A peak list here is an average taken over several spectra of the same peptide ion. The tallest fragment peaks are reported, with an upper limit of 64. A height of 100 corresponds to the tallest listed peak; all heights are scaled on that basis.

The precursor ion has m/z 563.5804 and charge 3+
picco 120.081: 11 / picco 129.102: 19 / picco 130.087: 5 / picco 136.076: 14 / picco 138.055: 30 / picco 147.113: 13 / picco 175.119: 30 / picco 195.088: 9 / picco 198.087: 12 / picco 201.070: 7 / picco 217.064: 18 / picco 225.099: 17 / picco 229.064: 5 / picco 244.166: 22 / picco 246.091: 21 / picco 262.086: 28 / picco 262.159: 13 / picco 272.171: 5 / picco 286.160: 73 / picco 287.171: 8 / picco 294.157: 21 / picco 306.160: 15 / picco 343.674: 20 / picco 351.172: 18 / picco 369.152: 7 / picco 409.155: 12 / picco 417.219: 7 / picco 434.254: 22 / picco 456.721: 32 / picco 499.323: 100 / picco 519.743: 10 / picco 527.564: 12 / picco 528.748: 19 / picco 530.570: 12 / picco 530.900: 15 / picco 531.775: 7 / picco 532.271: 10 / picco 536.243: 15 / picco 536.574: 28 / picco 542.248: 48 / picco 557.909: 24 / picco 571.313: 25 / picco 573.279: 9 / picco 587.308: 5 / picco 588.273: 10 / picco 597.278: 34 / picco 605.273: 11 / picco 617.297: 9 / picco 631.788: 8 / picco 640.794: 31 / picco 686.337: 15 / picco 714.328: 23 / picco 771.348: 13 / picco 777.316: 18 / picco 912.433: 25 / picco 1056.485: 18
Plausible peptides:
- M(+15.99)NFSHGSPEDHKMR (prob. 99%)
PTMs: oxidation on M1
Formula: C69H105N23O23S2
Intensity explained: 55%
Bonds covered: 11 of 13
Order not shown by the fragments: G6-S7, P8-E9
Peak labels:
picco 120.081: 11 <immonium F> / picco 129.102: 19 <?> / picco 130.087: 5 <?> / picco 136.076: 14 <?> / picco 138.055: 30 <?> / picco 147.113: 13 <?> / picco 175.119: 30 <y1> / picco 195.088: 9 <internal HG> / picco 198.087: 12 <b2-CH4SO> / picco 201.070: 7 <?> / picco 217.064: 18 <?> / picco 225.099: 17 <internal SH> / picco 229.064: 5 <?> / picco 244.166: 22 <?> / picco 246.091: 21 <?> / picco 262.086: 28 <b2> / picco 262.159: 13 <?> / picco 272.171: 5 <?> / picco 286.160: 73 <y4^2> / picco 287.171: 8 <?> / picco 294.157: 21 <?> / picco 306.160: 15 <y2> / picco 343.674: 20 <y5^2> / picco 351.172: 18 <?> / picco 369.152: 7 <internal SHGS> / picco 409.155: 12 <b3> / picco 417.219: 7 <?> / picco 434.254: 22 <y3> / picco 456.721: 32 <y7^2> / picco 499.323: 100 <?> / picco 519.743: 10 <y9-H2O^2> / picco 527.564: 12 <?> / picco 528.748: 19 <y9^2> / picco 530.570: 12 <?> / picco 530.900: 15 <?> / picco 531.775: 7 <?> / picco 532.271: 10 <?> / picco 536.243: 15 <?> / picco 536.574: 28 <?> / picco 542.248: 48 <p-CH4SO^3> / picco 557.909: 24 <p-NH3^3> / picco 571.313: 25 <y4> / picco 573.279: 9 <?> / picco 587.308: 5 <?> / picco 588.273: 10 <y10-H2O^2> / picco 597.278: 34 <y10^2> / picco 605.273: 11 <?> / picco 617.297: 9 <?> / picco 631.788: 8 <y11-H2O^2> / picco 640.794: 31 <y11^2> / picco 686.337: 15 <y5> / picco 714.328: 23 <y12^2> / picco 771.348: 13 <y13^2> / picco 777.316: 18 <?> / picco 912.433: 25 <y7> / picco 1056.485: 18 <y9>

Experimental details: Source species: Escherichia coli. The peptide ions were fragmented by HCD.